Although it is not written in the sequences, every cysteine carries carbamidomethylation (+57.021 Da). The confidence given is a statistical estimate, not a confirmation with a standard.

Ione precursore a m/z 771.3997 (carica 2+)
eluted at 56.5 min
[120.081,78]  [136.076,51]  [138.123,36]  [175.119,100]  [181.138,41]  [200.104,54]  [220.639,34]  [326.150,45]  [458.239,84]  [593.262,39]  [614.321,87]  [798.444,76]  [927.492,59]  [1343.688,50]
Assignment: AQSQSLEALGVAPDR (0.90)
Mods: none
Elemental formula: C64H108N20O24
Error: +0.2 ppm
Protein match: Flavohemoprotein (KXV57_003729, A0A9P8NKR7)
Residues: 408-422
Observed mass: 1540.785 Da
Residues the ladder does not order: A1-Q2, S3-L6, A8-L9, G10-V11, A12-D14
Fragment matches: 175.119 y1, 200.104 b2, 458.239 y4, 614.321 y6, 798.444 y8, 927.492 y9

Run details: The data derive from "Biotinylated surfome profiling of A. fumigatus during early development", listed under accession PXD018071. Sample origin: Aspergillus fumigatus CEA10. Experimental condition: strain: CEA10; extract: SDS buffer extract. Cleaved with trypsin. Tandem mass spectra were obtained on Q Exactive HF.